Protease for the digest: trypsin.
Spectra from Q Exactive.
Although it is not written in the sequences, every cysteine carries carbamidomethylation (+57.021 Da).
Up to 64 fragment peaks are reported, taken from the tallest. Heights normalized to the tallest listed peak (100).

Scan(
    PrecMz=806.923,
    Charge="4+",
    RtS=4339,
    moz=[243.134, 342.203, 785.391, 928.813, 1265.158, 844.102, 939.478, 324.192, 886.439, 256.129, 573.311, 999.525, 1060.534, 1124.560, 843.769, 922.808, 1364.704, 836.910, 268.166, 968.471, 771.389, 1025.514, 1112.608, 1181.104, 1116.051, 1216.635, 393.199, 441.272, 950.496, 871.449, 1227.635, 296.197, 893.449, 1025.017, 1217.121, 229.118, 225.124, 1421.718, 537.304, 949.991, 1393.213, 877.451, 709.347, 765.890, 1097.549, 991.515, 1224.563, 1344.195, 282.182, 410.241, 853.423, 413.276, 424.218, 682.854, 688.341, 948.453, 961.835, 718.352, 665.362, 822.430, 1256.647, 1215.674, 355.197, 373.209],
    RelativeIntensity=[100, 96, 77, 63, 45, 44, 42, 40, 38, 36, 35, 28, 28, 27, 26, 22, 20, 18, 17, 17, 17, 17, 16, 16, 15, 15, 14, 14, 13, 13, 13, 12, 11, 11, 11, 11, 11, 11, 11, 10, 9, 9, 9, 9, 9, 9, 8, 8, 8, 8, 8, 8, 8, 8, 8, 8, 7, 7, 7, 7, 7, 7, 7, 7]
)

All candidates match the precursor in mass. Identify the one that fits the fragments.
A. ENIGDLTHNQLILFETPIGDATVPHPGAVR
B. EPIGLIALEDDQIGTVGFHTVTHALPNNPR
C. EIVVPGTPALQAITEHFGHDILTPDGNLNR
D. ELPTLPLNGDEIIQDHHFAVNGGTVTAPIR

The answer is EIVVPGTPALQAITEHFGHDILTPDGNLNR, option C. The b and y ions that match come to 2 for A, 0 for B, 26 for C and 4 for D.

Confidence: very strong, 99%
Assigned peaks: 225.124 -> b2-H2O, 229.118 -> int. DI, 243.134 -> b2, 256.129 -> int. PGT, 282.182 -> int. PAL, 296.197 -> int. VVP, 324.192 -> b3-H2O, 342.203 -> b3, 355.197 -> int. VPGT, 393.199 -> y7++, 410.241 -> int. PALQ, 413.276 -> a4, 424.218 -> int. PGTPA, 441.272 -> b4, 537.304 -> int. PGTPAL, 573.311 -> y5, 682.854 -> y12++, 688.341 -> y6, 785.391 -> y7, 843.769 -> y23+++, 844.102 -> y23+++ iso1, 853.423 -> y15++, 877.451 -> y24+++, 886.439 -> y8, 928.813 -> y26+++, 961.835 -> y27+++, 968.471 -> y17++, 999.525 -> y9, 1025.017 -> y18++, 1025.514 -> y18++ iso1, 1060.534 -> y19++, 1112.608 -> y10, 1116.051 -> y20-NH3++, 1124.560 -> y20++, 1181.104 -> y21++, 1227.635 -> y11, 1256.647 -> y23-NH3++, 1265.158 -> y23++, 1344.195 -> y25++, 1364.704 -> y12, 1421.718 -> y13